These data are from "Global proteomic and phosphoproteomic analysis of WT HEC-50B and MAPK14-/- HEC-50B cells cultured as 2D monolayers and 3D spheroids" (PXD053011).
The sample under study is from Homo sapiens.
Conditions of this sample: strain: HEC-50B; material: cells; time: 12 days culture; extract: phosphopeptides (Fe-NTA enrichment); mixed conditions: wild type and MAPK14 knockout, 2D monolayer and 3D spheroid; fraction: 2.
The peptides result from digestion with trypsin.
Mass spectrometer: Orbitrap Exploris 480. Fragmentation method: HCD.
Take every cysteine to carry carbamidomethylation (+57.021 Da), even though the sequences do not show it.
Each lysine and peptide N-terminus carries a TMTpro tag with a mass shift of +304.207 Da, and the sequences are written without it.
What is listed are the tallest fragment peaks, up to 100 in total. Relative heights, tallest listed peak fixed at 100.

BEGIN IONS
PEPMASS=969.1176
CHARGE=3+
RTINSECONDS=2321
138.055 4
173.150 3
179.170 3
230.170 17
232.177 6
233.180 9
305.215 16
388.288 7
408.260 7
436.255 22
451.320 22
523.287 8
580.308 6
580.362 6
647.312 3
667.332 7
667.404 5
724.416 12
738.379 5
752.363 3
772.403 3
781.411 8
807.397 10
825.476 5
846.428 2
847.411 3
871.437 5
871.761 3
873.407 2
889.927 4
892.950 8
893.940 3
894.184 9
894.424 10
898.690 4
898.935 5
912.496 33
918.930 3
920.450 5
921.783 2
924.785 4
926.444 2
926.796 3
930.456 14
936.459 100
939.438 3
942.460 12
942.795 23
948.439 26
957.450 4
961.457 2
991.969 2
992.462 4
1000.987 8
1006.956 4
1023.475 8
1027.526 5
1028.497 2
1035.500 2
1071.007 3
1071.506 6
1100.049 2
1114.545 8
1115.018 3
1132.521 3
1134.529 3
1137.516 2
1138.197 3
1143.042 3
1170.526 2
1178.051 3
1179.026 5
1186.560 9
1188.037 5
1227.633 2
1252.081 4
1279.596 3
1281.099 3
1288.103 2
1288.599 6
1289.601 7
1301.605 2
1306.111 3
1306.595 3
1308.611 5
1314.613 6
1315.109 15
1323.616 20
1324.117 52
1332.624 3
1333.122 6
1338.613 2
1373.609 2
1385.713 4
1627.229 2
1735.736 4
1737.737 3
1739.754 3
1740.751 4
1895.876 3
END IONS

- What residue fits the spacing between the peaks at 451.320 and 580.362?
  The separation is 129.042, consistent with glutamate (E) at residue mass 129.043.

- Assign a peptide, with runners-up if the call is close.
  1. MSGSAS[Phospho]SENREGTLSDSTGSEK, probability 0.95
2. MSGSASS[Phospho]ENREGTLSDSTGSEK, probability 0.05

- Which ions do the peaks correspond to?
  936.459 = p-H3PO4+++; 912.496 = y6; 948.439 = b16-H3PO4++; 451.320 = y1; 436.255 = b1; 305.215 = intact tag; 724.416 = y4; 894.424 = b7-H3PO4; 807.397 = b6-H3PO4; 1186.560 = y21-H3PO4++; 892.950 = y14++; 1114.545 = y8; 1000.987 = y16++; 523.287 = b2; 1023.475 = b8-H3PO4; 408.260 = a1; 580.362 = y2; 580.308 = b3; 1179.026 = b21-H3PO4++; 738.379 = b5; 1027.526 = y7; 1385.713 = y11; 1895.876 = b16-H3PO4; 1143.042 = y20-H3PO4++; 847.411 = b14-H3PO4++; 647.312 = b10-H3PO4++; 1137.516 = b9-H3PO4; 1227.633 = y9; 1035.500 = y17-H3PO4++

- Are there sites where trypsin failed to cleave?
  missed=1; after R10.